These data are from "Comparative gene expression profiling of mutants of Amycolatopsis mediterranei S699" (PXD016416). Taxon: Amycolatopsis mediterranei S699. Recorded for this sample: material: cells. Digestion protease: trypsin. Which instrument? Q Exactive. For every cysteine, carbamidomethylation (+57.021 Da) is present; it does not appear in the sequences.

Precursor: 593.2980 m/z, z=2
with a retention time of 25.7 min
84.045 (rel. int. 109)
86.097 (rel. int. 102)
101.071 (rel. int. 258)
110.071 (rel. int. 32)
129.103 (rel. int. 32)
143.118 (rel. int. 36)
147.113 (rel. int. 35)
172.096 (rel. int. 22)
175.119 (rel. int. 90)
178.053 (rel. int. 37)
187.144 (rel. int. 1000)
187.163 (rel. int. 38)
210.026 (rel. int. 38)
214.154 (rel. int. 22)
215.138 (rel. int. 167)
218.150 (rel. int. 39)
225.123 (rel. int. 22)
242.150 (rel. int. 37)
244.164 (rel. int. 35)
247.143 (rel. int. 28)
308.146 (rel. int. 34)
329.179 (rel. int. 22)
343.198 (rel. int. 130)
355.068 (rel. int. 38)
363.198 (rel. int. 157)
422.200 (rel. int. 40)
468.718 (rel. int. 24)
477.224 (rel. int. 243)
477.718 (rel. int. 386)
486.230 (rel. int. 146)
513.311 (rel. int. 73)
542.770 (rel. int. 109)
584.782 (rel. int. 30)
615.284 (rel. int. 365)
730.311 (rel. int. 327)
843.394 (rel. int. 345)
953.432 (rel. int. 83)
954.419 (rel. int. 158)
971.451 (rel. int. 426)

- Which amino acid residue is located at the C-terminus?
  Residue: arginine (R).

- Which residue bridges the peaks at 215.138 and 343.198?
  The gap equals 128.060 and corresponds to glutamine (Q), which has a residue mass of 128.059.

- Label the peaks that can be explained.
  175.119 (y1); 363.198 (y3); 615.284 (y5); 308.146 (y5++); 730.311 (y6); 843.394 (y7); 422.200 (y7++); 971.451 (y8); 486.230 (y8++); 542.770 (y9++); 215.138 (b2); 343.198 (b3); 954.419 (y8-NH3); 477.224 (y8-H2O++); 477.718 (y8-NH3++); 187.144 (a2); 584.782 (p-NH3++); 214.154 (IQ-CO internal); 242.150 (IQ internal); 84.045 (imm(Q-NH3)); 86.097 (imm(L/I)); 101.071 (imm(Q)); 110.071 (imm(H))

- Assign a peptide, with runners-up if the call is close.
  TIQLDHDTSR
Confidence: 0.99
Other possibilities: -

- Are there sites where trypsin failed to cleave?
  It has none.

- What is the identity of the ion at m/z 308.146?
  Peak at m/z 308.146, assigned y5++: the last 5 residues (HDTSR), charge 2+.

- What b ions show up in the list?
  b2 and b3.

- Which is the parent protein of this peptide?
  Pyruvate dehydrogenase (RAM_23065, A0A9R0U9W6), residues 283 to 292.